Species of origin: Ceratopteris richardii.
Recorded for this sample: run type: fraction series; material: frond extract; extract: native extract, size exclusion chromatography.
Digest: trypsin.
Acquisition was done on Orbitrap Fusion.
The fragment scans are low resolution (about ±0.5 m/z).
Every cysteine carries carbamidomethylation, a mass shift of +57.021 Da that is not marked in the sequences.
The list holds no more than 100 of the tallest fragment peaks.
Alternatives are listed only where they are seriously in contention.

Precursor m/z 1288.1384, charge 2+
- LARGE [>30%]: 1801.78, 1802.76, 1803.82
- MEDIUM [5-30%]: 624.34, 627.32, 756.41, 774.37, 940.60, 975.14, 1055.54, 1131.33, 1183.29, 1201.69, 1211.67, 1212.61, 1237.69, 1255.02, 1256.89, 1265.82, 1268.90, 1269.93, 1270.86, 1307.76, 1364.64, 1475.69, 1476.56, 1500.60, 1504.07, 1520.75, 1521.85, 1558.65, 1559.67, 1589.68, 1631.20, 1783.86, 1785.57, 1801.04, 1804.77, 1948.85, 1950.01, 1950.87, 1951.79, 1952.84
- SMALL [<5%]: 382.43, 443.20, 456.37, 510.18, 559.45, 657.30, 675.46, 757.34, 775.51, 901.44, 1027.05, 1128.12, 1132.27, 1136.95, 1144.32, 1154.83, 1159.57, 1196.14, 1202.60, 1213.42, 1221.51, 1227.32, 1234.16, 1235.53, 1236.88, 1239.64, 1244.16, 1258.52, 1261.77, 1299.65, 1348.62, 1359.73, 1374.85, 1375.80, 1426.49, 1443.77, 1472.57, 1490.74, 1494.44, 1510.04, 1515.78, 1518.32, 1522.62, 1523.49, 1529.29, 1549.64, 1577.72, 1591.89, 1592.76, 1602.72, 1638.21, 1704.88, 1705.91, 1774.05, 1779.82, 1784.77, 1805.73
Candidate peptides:
  VSQQALFPDNTYGVDSGGDPAVIPK - 0.99
Modifications: none | Elemental formula: C114H175N29O39 | Monoisotopic mass: 2574.2602 Da | Bonds covered: 12 of 24 | Observed mass: 2574.262 Da | Residues the ladder does not order: V1-Q4, A5-L6, P8-D9, G13-V14, S16-G17, G18-D19, P20-A21, V22-K25
Peak assignments:
456.37	y4
624.34	y6
940.60	y10
1055.54	y11
1211.67	y13
1475.69	y15
1589.68	y16
1801.78	y18
901.44	y18^2+
1948.85	y19
975.14	y19^2+
443.20	b4
627.32	b6
774.37	b7
1201.69	b11
1364.64	b12
1520.75	b14
1779.82	b17
1783.86	y18-18
756.41	b7-18
775.51	b7 M+1
1202.60	b11 M+1
1212.61	y13 M+1
1476.56	y15 M+1
1521.85	b14 M+1
1802.76	y18 M+1
1950.01	y19 M+1